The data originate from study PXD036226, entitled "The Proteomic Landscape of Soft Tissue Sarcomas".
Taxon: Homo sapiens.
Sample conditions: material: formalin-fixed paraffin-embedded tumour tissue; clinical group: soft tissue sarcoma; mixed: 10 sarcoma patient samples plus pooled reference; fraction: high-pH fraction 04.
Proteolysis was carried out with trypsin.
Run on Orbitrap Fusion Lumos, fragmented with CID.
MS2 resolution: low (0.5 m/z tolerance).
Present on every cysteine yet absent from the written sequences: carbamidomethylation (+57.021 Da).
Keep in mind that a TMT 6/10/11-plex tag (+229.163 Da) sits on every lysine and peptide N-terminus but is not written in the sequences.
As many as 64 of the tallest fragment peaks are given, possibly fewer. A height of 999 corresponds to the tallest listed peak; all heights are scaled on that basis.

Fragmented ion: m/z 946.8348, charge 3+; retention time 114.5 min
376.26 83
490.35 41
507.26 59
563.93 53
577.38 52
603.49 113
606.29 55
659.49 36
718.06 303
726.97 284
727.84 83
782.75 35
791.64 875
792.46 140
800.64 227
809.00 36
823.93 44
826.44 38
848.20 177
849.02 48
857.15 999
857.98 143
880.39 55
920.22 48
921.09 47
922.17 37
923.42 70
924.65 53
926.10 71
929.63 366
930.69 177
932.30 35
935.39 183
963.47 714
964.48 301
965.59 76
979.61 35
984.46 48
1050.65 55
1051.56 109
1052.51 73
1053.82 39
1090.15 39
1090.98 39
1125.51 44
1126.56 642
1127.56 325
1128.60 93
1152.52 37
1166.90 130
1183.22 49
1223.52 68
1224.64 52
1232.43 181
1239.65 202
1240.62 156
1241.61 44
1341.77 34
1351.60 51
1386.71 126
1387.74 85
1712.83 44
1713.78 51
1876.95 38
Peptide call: FISGSMAGATAQTFIYPMEVMK, confident
Formula: C123[13C]8H206N26[15N]2O35S3; Calculated monoisotopic mass: 2837.4572 Da; Mass error: +8.9 ppm; Cleavages seen: 12 of 21; Source protein: Mitochondrial adenyl nucleotide antiporter SLC25A24 (SLC25A24, Q6NUK1); Precursor neutral mass: 2837.483 Da; Residues whose order the peaks leave open: F1-S3, G4-A7, G8-A9, A11-Q12, P17-E19
Peaks accounted for:
b15++: 857.15
b14-H2O++: 791.64
y6+: 963.47
y7+: 1126.56
b16-H2O++ or y14++: 929.63
y7+ M+1: 1127.56
b13-H2O++: 718.06
y6+ M+1: 964.48
b13++: 726.97
b14++: 800.64
y8+: 1239.65
b21++: 1232.43
b15-H2O++: 848.20
y8+ M+1: 1240.62
b20++: 1166.90
y9+: 1386.71
b11-H2O++: 603.49
b9+: 1051.56
y9+ M+1: 1387.74
y1+: 376.26
b7+: 923.42
y2+: 507.26
y17-H2O++: 1050.65
y3+: 606.29
y7++: 563.93
b3+: 577.38
b15+ M+1: 1713.78
b12+: 1351.60
b15+: 1712.83
b10+: 1152.52